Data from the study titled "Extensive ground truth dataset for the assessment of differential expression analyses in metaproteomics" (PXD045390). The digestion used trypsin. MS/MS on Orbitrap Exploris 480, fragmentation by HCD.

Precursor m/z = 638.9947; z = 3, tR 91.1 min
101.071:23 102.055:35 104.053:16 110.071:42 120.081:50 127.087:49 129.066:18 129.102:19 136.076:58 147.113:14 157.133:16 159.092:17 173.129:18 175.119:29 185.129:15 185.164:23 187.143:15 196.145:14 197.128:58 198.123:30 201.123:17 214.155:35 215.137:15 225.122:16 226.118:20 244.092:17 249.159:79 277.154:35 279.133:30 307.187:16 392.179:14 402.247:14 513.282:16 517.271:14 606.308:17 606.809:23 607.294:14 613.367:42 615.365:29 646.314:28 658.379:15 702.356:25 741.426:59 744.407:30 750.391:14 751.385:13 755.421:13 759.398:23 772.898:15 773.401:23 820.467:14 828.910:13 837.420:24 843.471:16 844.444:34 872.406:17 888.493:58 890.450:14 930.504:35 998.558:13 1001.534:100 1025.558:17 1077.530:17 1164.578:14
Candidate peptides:
- QIENLEYHFGAPLVER, strong
Chemical formula: C87H131N23O26
Calculated mass: 1913.9636 Da
Explained intensity: 37%
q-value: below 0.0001
Precursor neutral mass: 1913.962 Da
Residues the ladder does not order: Q1-I2, N4-Y7, G10-A11, P12-E15
Assigned peaks:
101.071 → a1
102.055 → Imm-E
110.071 → Imm-H
120.081 → Imm-F
136.076 → Imm-Y
175.119 → y1
214.155 → a2
225.122 → b2-NH3
226.118 → int(GAP)
307.187 → y5²⁺
513.282 → y9²⁺
607.294 → b10-H2O²⁺
613.367 → y5
741.426 → y7
772.898 → y13²⁺
773.401 → y13²⁺ 13C
828.910 → y14-NH3²⁺
837.420 → y14²⁺
872.406 → b7-H2O
888.493 → y8
1025.558 → y9
Probably mixed in: LYASVEPMVLR (2+), giving b2 277.154, y5 615.365, y6 744.407, y7 843.471, y8 930.504